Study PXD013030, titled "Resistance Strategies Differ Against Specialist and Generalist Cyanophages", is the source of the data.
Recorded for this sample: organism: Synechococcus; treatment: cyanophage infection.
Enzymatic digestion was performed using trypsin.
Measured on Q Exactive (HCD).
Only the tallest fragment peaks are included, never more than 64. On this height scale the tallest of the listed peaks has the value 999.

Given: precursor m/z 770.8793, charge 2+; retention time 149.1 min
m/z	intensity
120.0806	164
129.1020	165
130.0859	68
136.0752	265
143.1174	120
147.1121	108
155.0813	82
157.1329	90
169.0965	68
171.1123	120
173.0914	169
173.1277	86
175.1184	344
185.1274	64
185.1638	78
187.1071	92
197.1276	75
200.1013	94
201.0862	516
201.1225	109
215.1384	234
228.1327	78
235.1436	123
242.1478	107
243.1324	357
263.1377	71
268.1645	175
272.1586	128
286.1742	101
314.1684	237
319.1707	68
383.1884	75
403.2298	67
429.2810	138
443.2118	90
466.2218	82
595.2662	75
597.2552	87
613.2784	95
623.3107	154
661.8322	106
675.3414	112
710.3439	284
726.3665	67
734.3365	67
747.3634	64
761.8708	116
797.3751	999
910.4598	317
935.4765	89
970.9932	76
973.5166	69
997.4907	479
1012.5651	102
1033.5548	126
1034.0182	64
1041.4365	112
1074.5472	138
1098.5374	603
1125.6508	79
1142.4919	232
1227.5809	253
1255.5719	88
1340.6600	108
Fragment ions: 175.1184 (y1+ +R); 403.2298 (y3+ +LD); 623.3107 (y5+ +GY); 710.3439 (y6+ +S); 797.3751 (y7+ +S); 910.4598 (y8+ +I); 997.4907 (y9+ +S); 1098.5374 (y10+ +T); 1227.5809 (y11+ +E); 1340.6600 (y12+ +L); 201.0862 (b2+ +AE); 314.1684 (b3+ +L); 443.2118 (b4+ +E); 661.8322 (y12-H2O++); 613.2784 (b6-H2O+); 726.3665 (b7-H2O+); 173.0914 (a2+); 286.1742 (a3+); 761.8708 (parent-H2O++); 173.1277 (int SI-CO); 201.1225 (int SI); 215.1384 (int EL-CO); 243.1324 (int EL); 136.0752 (imm Y)
Top candidate: AELETSISSGYLDR, probability 99%
PTMs: none
Theoretical neutral mass: 1539.7417 Da
Explained intensity: 61%
Bonds covered: 10 of 13
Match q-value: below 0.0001
Observed mass: 1539.744 Da